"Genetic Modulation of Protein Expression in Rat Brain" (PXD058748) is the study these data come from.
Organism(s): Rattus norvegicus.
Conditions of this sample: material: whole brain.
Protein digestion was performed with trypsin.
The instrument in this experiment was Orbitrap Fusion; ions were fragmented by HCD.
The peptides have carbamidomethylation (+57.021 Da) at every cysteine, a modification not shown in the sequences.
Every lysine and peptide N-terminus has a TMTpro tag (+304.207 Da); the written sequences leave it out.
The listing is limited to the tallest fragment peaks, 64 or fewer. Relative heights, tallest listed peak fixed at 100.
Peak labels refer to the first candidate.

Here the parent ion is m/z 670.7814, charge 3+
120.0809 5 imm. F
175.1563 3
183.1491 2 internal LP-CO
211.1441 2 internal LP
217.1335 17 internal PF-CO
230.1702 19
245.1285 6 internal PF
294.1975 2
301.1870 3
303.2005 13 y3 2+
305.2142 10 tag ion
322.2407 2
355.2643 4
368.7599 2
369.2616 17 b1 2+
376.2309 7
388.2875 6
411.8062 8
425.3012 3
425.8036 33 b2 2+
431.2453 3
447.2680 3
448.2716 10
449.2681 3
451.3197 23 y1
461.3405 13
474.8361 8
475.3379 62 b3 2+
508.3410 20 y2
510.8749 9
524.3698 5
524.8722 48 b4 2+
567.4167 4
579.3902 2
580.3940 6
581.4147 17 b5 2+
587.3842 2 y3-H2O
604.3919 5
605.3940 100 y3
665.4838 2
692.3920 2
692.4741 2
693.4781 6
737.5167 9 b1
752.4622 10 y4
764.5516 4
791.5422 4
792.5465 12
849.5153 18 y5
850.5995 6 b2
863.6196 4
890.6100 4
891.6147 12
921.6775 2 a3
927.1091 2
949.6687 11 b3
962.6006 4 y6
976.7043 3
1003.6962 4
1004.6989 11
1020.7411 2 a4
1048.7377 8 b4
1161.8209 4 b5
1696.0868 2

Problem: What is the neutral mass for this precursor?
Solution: Result 2009.322 Da; calc: (m/z − 1.00728) × 3.

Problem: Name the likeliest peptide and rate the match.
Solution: KLVVLPFPGK
P(correct): 0.99
Could also be: none in contention

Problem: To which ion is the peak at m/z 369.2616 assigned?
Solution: That peak, m/z 369.2616, is b1 2+: the first residue (K), charge 2+.

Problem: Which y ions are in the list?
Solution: y1, y2, y3, y4, y5 and y6.